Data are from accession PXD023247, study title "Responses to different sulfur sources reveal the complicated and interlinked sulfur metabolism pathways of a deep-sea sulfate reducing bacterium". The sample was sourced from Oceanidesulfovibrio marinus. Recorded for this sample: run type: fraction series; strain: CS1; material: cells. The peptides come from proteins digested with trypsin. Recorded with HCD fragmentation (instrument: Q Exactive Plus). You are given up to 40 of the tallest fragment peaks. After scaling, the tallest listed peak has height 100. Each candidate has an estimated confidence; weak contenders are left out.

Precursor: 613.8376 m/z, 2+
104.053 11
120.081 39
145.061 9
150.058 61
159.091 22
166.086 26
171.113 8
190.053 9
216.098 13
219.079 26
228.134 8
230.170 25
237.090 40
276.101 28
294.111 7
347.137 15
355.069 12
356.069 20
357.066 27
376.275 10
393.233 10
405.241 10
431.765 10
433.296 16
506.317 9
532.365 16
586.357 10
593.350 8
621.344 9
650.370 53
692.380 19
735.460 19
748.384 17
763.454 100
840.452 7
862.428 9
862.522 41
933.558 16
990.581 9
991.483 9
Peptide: [TMT6plex]-YLSGIVAGSM, very strong, 99%
Elemental formula: C52[13C]4H92N11[15N]O16S; Explained intensity: 64%; Backbone bonds with an ion: 9 of 9; Observed mass: 1225.661 Da; Order not shown by the fragments: none
What each peak is: immonium M = 104.053; internal-SG = 145.061; y1 = 150.058; internal-GI = 171.113; internal-AGS = 216.098; y2-H2O = 219.079; internal-VAG = 228.134; whole tag = 230.170; y2 = 237.090; y3-H2O = 276.101; y3 = 294.111; y4-H2O = 347.137; b1 = 393.233; b2 = 506.317; b3 = 593.350; b4 = 650.370; a5 = 735.460; b5 = 763.454; b6 = 862.522; b7 = 933.558; b8 = 990.581